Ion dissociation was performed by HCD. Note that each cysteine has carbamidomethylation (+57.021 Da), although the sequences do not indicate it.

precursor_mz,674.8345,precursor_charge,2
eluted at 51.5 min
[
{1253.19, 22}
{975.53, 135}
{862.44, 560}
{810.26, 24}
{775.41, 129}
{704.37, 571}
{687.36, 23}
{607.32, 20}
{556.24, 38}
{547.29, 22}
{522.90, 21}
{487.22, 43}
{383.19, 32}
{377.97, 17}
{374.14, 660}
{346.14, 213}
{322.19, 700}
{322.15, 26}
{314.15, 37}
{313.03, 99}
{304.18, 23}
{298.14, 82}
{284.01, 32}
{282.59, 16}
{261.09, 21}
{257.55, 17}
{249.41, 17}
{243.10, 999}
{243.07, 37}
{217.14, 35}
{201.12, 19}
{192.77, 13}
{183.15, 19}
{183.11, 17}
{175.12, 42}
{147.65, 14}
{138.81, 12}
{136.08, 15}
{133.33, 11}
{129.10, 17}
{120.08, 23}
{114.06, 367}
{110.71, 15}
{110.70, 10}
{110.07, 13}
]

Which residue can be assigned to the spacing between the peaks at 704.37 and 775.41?
The interval measures 71.04 and matches alanine (A), residue mass 71.04.

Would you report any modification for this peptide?
Yes, it bears acetylation on the N-terminus.

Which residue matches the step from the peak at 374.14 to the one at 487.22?
Taking the difference yields 113.08, in agreement with leucine or isoleucine (L/I), residue mass 113.08.

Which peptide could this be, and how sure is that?
[Acetyl]-AEMISAPLGDFR (99%)

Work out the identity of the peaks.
{"b(1)+": 114.06, "F immonium": 120.08, "y(1)+": 175.12, "internal-IS-H2O": 183.11, "internal-IS": 201.12, "b(2)+": 243.10, "internal-EM": 261.09, "y(2)-H2O+": 304.18, "y(2)+": 322.19, "a(3)+": 346.14, "b(3)+": 374.14, "internal-PLGD": 383.19, "b(4)+": 487.22, "b(5)-H2O+": 556.24, "y(5)+": 607.32, "y(6)+": 704.37, "y(7)+": 775.41, "y(8)+": 862.44, "y(9)+": 975.53}

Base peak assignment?
The peak at m/z 243.10 is b(2)+: the first 2 residues (AE), charge 1+.

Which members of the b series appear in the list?
b1, b2, b3 and b4.